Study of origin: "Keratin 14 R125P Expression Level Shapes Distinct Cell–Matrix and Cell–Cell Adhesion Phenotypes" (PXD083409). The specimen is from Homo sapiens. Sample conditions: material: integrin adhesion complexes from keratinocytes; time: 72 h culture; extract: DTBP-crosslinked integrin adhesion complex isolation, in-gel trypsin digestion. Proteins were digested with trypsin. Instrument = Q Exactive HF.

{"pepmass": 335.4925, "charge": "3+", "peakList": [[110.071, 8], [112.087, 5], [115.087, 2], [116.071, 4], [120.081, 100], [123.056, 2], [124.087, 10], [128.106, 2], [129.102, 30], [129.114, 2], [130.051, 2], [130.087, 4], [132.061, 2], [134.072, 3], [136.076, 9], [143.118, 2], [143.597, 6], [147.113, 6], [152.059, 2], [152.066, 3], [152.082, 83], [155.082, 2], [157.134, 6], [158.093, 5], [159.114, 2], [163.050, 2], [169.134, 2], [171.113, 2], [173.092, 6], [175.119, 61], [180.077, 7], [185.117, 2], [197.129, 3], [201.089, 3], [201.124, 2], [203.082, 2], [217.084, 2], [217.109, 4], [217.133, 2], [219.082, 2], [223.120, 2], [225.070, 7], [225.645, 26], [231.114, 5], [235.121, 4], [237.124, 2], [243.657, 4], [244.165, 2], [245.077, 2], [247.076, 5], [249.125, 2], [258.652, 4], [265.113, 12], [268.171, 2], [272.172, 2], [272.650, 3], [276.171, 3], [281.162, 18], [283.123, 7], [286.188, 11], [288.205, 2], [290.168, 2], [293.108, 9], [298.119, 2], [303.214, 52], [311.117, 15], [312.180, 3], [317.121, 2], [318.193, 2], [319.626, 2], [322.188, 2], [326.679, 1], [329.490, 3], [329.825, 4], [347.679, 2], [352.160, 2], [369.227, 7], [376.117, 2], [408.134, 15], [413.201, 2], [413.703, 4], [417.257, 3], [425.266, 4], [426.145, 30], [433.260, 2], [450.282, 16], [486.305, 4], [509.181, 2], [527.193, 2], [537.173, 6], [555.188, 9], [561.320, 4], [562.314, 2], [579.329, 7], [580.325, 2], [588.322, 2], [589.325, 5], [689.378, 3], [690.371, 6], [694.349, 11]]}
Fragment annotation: 110.071 (imm(H)), 112.087 (imm(R-NH3)), 120.081 (imm(F)), 129.114 (imm(R)), 143.597 (y(2)-NH3 2+), 152.082 (a(1)), 158.093 (y(1)-NH3), 175.119 (y(1)), 180.077 (b(1)), 217.084 (int(DE-CO)), 217.133 (y(3)-NH3 2+), 219.082 (int(MD-CO)), 225.645 (y(3) 2+), 245.077 (int(DE)), 247.076 (int(MD)), 276.171 (int(FK)), 281.162 (y(4)-H2O 2+), 283.123 (a(2)), 286.188 (y(2)-NH3), 290.168 (y(4) 2+), 293.108 (b(2)-H2O), 303.214 (y(2)), 311.117 (b(2)), 329.490 (precursor-H2O 3+), 329.825 (precursor-H2O 3+ iso1), 347.679 (y(5) 2+), 376.117 (int(MDE)), 408.134 (b(3)-H2O), 413.201 (y(6) 2+), 426.145 (b(3)), 433.260 (y(3)-NH3), 450.282 (y(3)), 527.193 (a(4)), 537.173 (b(4)-H2O), 555.188 (b(4)), 561.320 (y(4)-H2O), 579.329 (y(4)), 694.349 (y(5))
Putative IDs:
- [+42.0106]-HMDEFKR | 0.90
PTMs: acetylation on the N-terminus; Mass error: +1.1 ppm; Bond coverage: 6 of 6; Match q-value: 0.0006; Species: Homo sapiens; Observed mass: 1003.456 Da; Order not shown by the fragments: none